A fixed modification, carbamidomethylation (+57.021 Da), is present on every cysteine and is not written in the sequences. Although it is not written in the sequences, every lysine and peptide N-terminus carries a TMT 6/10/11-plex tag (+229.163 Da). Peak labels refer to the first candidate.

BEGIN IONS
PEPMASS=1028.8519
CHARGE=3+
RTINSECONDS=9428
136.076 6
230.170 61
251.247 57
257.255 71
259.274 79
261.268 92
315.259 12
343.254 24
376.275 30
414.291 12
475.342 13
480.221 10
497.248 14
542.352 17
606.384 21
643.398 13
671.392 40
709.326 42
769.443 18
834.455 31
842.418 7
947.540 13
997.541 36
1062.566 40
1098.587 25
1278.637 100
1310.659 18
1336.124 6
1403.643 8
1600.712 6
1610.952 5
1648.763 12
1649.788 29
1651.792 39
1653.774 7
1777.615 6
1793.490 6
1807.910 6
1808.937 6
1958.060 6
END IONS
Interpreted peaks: 136.076 [immonium Y]; 230.170 [tag ion]; 315.259 [a1]; 343.254 [b1]; 376.275 [y1]; 414.291 [b2]; 475.342 [y2]; 497.248 [internal-PAGRD]; 542.352 [b3]; 606.384 [y3]; 643.398 [a4]; 671.392 [b4]; 769.443 [y4]; 834.455 [b5]; 947.540 [b6]; 997.541 [y6]; 1062.566 [b7]; 1098.587 [y7]; 1278.637 [b9]; 1310.659 [y9]; 1336.124 [y21²⁺]
Sequence: LAQEYIDTDPAGRDPDTPMYMVK (99%)
PTMs: only the fixed ones
Molecular formula: C130[13C]8H216N30[15N]2O43S2
Theoretical neutral mass: 3083.5350 Da
Error: -0.4 ppm
Share of listed intensity explained: 53%
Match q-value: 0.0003

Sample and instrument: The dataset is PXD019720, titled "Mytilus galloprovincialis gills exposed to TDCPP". In terms of species, the sample is from Mytilus galloprovincialis. Sample conditions: run type: fraction series; material: gills; mixed conditions: control, solvent control (acetone) and TDCPP 10 µg/L at 7 and 28 days; extract: high pH reversed-phase peptide fraction; fraction: fraction 4. Digest: trypsin. The instrument used was LTQ Orbitrap Elite.